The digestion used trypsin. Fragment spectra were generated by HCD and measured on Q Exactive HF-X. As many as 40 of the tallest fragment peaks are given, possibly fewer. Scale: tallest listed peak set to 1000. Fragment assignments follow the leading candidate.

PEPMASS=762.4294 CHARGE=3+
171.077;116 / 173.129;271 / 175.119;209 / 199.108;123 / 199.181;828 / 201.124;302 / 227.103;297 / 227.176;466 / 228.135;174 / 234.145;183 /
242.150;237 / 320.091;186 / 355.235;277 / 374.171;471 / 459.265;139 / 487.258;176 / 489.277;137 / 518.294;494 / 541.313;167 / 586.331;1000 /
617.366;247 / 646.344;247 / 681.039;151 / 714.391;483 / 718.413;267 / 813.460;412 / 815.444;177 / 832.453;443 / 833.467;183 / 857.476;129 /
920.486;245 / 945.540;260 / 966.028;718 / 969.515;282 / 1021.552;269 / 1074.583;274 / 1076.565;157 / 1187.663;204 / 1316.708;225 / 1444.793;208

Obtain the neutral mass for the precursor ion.
In daltons, 2284.266, from (m/z − 1.00728) × 3.

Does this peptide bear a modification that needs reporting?
No, none.

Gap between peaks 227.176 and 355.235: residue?
The distance between the peaks is 128.059, which fits the residue mass of glutamine (Q), 128.059.

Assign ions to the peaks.
| m/z | ion |
|---|---|
| 234.145 | y2+ |
| 518.294 | y5+ |
| 617.366 | y6+ |
| 718.413 | y7+ |
| 832.453 | y8+ |
| 945.540 | y9+ |
| 1074.583 | y10+ |
| 1187.663 | y11+ |
| 1316.708 | y12+ |
| 1444.793 | y13+ |
| 966.028 | y17++ |
| 227.176 | b2+ |
| 355.235 | b3+ |
| 714.391 | y13-NH3++ |
| 1021.552 | y18-NH3++ |
| 199.181 | a2+ |
| 173.129 | internal TV-CO |
| 199.108 | internal PE-CO |
| 201.124 | internal TV |
| 227.103 | internal PE |
| 228.135 | internal LN |
| 242.150 | internal LQ |
| 374.171 | internal PEF |
| 487.258 | internal PEFI |

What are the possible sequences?
LLQPEFIKELELNTVGNLSK - 99%

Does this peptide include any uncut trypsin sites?
1, namely after K8.